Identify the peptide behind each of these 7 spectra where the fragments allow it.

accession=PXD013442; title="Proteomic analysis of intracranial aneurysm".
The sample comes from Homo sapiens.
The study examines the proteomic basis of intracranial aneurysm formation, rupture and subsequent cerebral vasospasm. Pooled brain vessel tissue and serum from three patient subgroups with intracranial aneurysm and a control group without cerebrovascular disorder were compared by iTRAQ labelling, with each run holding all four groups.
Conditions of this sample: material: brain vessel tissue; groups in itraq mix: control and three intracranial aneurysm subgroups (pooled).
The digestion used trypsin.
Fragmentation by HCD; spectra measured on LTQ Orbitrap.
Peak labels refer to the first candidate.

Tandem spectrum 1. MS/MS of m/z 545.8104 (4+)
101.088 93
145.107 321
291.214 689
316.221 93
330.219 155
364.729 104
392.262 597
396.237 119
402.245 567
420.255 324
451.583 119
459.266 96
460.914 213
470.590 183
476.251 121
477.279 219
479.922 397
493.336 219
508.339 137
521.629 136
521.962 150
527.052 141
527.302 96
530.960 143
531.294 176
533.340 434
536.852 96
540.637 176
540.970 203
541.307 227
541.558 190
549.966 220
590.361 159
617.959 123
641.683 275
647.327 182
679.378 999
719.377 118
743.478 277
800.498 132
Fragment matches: 291.214 (y1 +K[iTRAQ4plex]), 420.255 (y2 +E), 533.340 (y3 +L), 743.478 (y5 +PL), 508.339 (y6 2+ +K[iTRAQ4plex]), 641.683 (y11 3+), 330.219 (b3 2+ +[iTRAQ4plex]-LK[iTRAQ4plex]E), 719.377 (b7 2+), 479.922 (b7 3+), 549.966 (b9 3+ +PL), 402.245 (y2-H2O), 541.307 (precursor-H2O 4+), 541.558 (precursor-NH3 4+), 459.266 (internal-E[Carbamidomethyl]K[iTRAQ4plex]), 145.107 (tag ion)
Leading candidate: [iTRAQ4plex]-LK[iTRAQ4plex]EC[Carbamidomethyl]C[Carbamidomethyl]E[Carbamidomethyl]K[iTRAQ4plex]PLLEK[iTRAQ4plex] - weak; or [iTRAQ4plex]-LK[iTRAQ4plex]EC[Carbamidomethyl]C[Carbamidomethyl]EK[iTRAQ4plex]PLLE[Carbamidomethyl]K[iTRAQ4plex] - very weak; or [iTRAQ4plex]-LK[iTRAQ4plex]E[Carbamidomethyl]C[Carbamidomethyl]C[Carbamidomethyl]EK[iTRAQ4plex]PLLEK[iTRAQ4plex] - very weak

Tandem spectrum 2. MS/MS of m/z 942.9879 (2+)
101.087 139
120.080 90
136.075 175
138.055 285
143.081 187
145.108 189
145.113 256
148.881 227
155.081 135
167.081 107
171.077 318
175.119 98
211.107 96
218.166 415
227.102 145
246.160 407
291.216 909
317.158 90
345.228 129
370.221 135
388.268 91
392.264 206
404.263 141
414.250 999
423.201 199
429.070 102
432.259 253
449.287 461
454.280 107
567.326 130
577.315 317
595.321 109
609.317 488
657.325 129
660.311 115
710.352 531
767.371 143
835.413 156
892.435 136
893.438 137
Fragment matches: 291.216 (y1 +K[iTRAQ4plex]), 392.264 (y2 +T), 449.287 (y3 +G), 609.317 (y4 +C[Carbamidomethyl]), 835.413 (y6 +PE), 892.435 (y7 +G), 246.160 (b1 +[iTRAQ4plex]-T), 345.228 (b2 +V), 432.259 (b3 +S), 595.321 (b4 +Y), 710.352 (b5 +N[Deamidated]), 767.371 (b6 +G), 414.250 (b3-H2O), 577.315 (b4-H2O), 218.166 (a1), 404.263 (a3), 567.326 (a4), 155.081 (internal-GP), 227.102 (internal-PE), 136.075 (immonium Y), 893.438 (y7 M+1)
Leading candidate: [iTRAQ4plex]-TVSYN[Deamidated]GILGPEC[Carbamidomethyl]GTK[iTRAQ4plex] - strong

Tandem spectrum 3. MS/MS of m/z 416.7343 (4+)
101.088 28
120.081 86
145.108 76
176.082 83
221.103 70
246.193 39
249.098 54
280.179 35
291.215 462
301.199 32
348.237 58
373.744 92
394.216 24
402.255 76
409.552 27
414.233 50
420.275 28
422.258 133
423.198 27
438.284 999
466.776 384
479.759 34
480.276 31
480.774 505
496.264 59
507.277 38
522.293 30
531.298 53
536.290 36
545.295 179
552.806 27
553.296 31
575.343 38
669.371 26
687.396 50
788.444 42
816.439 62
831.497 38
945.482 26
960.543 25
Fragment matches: 291.215 (y1 +K[iTRAQ4plex]), 438.284 (y2 +F), 575.343 (y3 +H), 831.497 (b5), 960.543 (b6 +E), 480.774 (b6 2+), 545.295 (b7 2+ +E), 409.552 (b8 3+ +H), 420.275 (y2-H2O), 536.290 (b7-H2O 2+), 120.081 (immonium F), 145.108 (tag ion)
Leading candidate: [iTRAQ4plex]-FK[iTRAQ4plex]D[Dehydrated]LGEEHFK[iTRAQ4plex] - moderate; or [iTRAQ4plex]-FK[iTRAQ4plex]DLGE[Dehydrated]EHFK[iTRAQ4plex] - very weak

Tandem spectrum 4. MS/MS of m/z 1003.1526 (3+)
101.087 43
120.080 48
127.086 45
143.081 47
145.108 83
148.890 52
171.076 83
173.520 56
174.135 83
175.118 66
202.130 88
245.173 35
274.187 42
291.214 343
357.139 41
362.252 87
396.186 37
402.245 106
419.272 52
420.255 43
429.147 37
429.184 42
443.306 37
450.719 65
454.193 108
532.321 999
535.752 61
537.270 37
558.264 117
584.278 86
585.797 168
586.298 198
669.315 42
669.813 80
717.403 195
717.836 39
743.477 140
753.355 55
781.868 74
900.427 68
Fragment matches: 291.214 (y1 +K[iTRAQ4plex]), 362.252 (y2 +A), 419.272 (y3 +G), 532.321 (y4 +P[Oxidation]), 717.403 (y6 +GQ), 537.270 (y10 2+), 585.797 (y11 2+ +P), 202.130 (b1 +[iTRAQ4plex]-G), 558.264 (b5), 900.427 (b8 +RGE), 450.719 (b8 2+), 535.752 (b10 2+ +P[Oxidation]G), 584.278 (b11 2+ +P), 669.315 (b13 2+ +P[Oxidation]G), 717.836 (b14 2+ +P), 753.355 (b15 2+ +A), 781.868 (b16 2+ +G), 274.187 (y1-NH3), 402.245 (y3-NH3), 174.135 (a1), 245.173 (a2), 143.081 (internal-P[Oxidation]G-CO), 171.076 (internal-P[Oxidation]G), 357.139 (internal-AP[Oxidation]GD), 396.186 (internal-P[Oxidation]GPAG), 454.193 (internal-PP[Oxidation]GAD), 120.080 (immonium F), 145.108 (tag ion), 586.298 (y11 2+ M+1)
Leading candidate: [iTRAQ4plex]-GAP[Oxidation]GDRGEP[Oxidation]GPP[Oxidation]GPAGFAGPP[Oxidation]GADGQP[Oxidation]GAK[iTRAQ4plex] - moderate

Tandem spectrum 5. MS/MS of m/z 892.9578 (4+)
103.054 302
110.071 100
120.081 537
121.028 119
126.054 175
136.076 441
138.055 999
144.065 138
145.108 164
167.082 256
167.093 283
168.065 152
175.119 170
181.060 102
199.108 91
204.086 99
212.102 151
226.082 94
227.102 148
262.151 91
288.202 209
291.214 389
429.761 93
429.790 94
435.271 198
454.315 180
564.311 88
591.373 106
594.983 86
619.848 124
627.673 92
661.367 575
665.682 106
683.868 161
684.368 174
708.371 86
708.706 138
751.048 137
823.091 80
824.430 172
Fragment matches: 175.119 (y1 +R), 435.271 (y3 +LF), 564.311 (y4 +E), 661.367 (y5 +P), 824.430 (y6 +Y), 683.868 (b9 2+), 751.048 (b17 3+), 110.071 (immonium H), 120.081 (immonium F), 136.076 (immonium Y), 145.108 (tag ion), 684.368 (b9 2+ M+1)
Leading candidate: [iTRAQ4plex]-EGIH[Carbamidomethyl]AQQK[iTRAQ4plex]EPM[Oxidation]IGVNQELAYFYPELFR - very weak; or [iTRAQ4plex]-EGIH[Carbamidomethyl]AQQK[iTRAQ4plex]EP[Oxidation]MIGVNQELAYFYPELFR - very weak

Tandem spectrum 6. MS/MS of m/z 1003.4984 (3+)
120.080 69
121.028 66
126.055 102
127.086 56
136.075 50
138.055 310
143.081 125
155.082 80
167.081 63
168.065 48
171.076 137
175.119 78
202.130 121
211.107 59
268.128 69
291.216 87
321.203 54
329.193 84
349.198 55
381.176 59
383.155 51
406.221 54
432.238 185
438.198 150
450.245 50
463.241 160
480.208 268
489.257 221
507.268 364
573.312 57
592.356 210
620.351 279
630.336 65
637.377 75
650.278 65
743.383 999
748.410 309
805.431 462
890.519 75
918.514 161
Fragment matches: 175.119 (y1 +R), 329.193 (y3 +GP), 573.312 (y5 +PF), 630.336 (y6 +G), 743.383 (y7 +P[Oxidation]), 202.130 (b1 +[iTRAQ4plex]-G), 349.198 (b2 +F), 450.245 (b3 +T), 507.268 (b4 +G), 620.351 (b5 +L), 748.410 (b6 +Q), 805.431 (b7 +G), 918.514 (b8 +L), 432.238 (b3-H2O), 489.257 (b4-H2O), 321.203 (a2), 592.356 (a5), 890.519 (a8), 127.086 (internal-GP-CO), 143.081 (internal-P[Oxidation]G-CO), 155.082 (internal-GP), 171.076 (internal-P[Oxidation]G), 211.107 (internal-PP[Oxidation]), 268.128 (internal-P[Oxidation]GP), 381.176 (internal-P[Oxidation]GPP[Oxidation]), 438.198 (internal-P[Oxidation]GPP[Oxidation]G), 120.080 (immonium F)
Leading candidate: [iTRAQ4plex]-GFTGLQGLP[Oxidation]GPP[Oxidation]GPNGEQGSAGIP[Oxidation]GPFGPR - very weak

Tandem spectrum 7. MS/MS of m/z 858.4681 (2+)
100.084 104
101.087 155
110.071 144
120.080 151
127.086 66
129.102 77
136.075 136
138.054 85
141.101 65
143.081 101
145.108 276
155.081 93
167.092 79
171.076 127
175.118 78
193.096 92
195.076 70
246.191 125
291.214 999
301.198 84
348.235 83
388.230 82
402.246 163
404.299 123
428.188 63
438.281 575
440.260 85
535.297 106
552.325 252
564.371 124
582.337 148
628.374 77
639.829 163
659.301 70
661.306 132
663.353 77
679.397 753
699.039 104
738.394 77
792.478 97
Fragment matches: 291.214 (y1 +K[iTRAQ4plex]), 438.281 (y2 +F), 552.325 (y3 +N), 564.371 (b2 +[iTRAQ4plex]-FK[iTRAQ4plex]), 679.397 (b3 +D), 792.478 (b4 +L), 639.829 (b8 2+), 535.297 (y3-NH3), 388.230 (internal-K[iTRAQ4plex]D), 120.080 (immonium F), 145.108 (tag ion)
Leading candidate: [iTRAQ4plex]-FK[iTRAQ4plex]DLGEE[Carbamidomethyl]NFK[iTRAQ4plex] - weak; or [iTRAQ4plex]-FK[iTRAQ4plex]DLGE[Carbamidomethyl]ENFK[iTRAQ4plex] - very weak